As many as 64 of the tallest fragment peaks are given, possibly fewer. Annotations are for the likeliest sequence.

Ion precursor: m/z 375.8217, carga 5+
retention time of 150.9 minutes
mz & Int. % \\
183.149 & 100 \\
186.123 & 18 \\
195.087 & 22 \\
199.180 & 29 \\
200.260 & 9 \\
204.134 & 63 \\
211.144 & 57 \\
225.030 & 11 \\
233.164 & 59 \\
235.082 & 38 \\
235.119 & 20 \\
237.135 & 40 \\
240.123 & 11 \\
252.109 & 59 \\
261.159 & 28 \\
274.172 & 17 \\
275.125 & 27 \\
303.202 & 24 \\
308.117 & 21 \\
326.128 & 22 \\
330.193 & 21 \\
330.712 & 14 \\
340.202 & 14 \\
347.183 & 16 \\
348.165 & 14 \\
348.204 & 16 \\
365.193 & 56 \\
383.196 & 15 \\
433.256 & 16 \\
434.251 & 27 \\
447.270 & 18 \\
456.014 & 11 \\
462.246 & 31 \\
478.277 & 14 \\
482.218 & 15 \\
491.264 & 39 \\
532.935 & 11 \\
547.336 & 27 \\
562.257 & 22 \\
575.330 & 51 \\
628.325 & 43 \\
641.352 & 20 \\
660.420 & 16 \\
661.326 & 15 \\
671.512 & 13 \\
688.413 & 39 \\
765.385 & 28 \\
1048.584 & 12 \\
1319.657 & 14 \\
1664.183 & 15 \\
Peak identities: y2 = 204.134; y3 = 303.202; y5 = 491.264; y6 = 628.325; y7 = 765.385; y7²⁺ = 383.196; b4 = 478.277; b5 = 575.330; b6 = 688.413; y2-H2O = 186.123; b10-NH3²⁺ = 547.336; a2 = 199.180; a6 = 660.420; internal HGM = 326.128; internal HPL = 348.204; internal LNH = 365.193; internal PLVH = 447.270; internal LNHP = 462.246; internal PLVHHG = 641.352
Proposed peptides:
1. ILNHPLIPLVHHGMVGK (0.99)
Modifications: none
Calculated mass: 1874.0713 Da
Error: +0.4 ppm
Explained intensity: 43%
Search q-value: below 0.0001
From protein: Bacteriochlorophyll a protein (fmoA, Q46393)
Neutral mass: 1874.072 Da
Residues whose order the peaks leave open: I1-H4, I7-V10, G13-M14, G16-K17

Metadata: Taxonomy: Chlorobaculum tepidum TLS. Recorded for this sample: material: whole cell lysate; time: 40 hours post incubation. The peptides result from digestion with trypsin. The fragments were produced by HCD.